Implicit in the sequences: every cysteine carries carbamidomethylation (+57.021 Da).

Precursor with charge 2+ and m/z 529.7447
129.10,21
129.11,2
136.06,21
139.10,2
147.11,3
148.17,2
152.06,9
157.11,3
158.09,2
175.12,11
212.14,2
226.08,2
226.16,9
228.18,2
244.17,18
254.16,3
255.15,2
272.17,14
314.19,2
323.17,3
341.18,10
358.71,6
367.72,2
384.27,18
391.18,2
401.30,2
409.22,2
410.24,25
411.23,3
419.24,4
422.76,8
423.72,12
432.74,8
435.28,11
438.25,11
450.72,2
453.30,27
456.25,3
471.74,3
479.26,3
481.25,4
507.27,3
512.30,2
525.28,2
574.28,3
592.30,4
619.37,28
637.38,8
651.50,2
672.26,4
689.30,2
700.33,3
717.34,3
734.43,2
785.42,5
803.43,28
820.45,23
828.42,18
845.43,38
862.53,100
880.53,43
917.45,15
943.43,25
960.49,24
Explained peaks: 147.11 [y1 +K], 244.17 [y2 +P], 384.27 [b3 +RVK], 129.10 [y1-H2O], 226.16 [y2-H2O], 410.24 [y4-H3PO4], 453.30 [b4-H3PO4], 717.34 [b6-H3PO4], 129.11 [a1], 228.18 [a2]
Match: RVKS[+79.9663]PS[+79.9663]PK
ID confidence: probable
Calculated monoisotopic mass: 1057.4723 Da
Explained intensity: 19%
Bonds covered: 3 of 7
Stretches of unproven order: R1-K3, S4-S6

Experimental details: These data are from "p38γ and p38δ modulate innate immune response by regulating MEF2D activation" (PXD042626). Origin (species): Mus musculus. The study asks which substrates the alternative p38 kinases p38γ and p38δ phosphorylate in LPS-stimulated macrophages, using mice expressing kinase-inactive p38γ and lacking p38δ (KIKO), double knockout mice and wild type. Peritoneal macrophages, unstimulated or LPS-stimulated, were compared by phosphoproteomics in triplicate. Proteins were proteolysed with trypsin. Measurements were performed with Q Exactive HF as the instrument.